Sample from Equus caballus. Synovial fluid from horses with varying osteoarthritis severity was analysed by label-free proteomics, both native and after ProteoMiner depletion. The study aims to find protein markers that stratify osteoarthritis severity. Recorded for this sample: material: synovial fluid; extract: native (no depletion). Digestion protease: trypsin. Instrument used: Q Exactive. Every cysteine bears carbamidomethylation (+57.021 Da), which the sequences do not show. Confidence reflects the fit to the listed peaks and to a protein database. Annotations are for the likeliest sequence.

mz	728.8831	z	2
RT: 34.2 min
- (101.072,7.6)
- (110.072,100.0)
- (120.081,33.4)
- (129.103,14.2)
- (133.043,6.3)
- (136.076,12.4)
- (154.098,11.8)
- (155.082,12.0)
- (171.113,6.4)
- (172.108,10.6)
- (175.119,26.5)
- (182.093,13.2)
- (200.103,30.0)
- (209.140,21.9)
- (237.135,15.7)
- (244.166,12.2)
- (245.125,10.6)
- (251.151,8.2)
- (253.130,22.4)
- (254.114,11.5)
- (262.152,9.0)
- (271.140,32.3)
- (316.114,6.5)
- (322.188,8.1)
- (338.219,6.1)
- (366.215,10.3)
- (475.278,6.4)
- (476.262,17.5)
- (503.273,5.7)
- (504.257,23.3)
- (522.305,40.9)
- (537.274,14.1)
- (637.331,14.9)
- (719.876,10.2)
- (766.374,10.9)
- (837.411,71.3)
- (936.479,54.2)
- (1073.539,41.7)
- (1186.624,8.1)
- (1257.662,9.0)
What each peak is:
175.119	y1
262.152	y2
522.305	y4
637.331	y5
766.374	y6
837.411	y7
936.479	y8
1073.539	y9
537.274	y9^2
1186.624	y10
1257.662	y11
200.103	b2
271.140	b3
245.125	y2-NH3
182.093	b2-H2O
253.130	b3-H2O
254.114	b3-NH3
366.215	b4-H2O
503.273	b5-H2O
504.257	b5-NH3
101.072	a1
172.108	a2
719.876	parent-H2O^2
171.113	int(VA)
209.140	int(HV-CO)
237.135	int(HV)
251.151	int(LH)
316.114	int(AED)
322.188	int(ALH)
110.072	imm(H)
120.081	imm(F)
ID: QAALHVAEDFISR, firm
Modified residues: none
Formula: C64H101N19O20
Calculated mass: 1455.7470 Da
Share of listed intensity explained: 87%
Cleavages seen: 10 of 12
Protein's organism: Equus caballus
Neutral mass: 1455.752 Da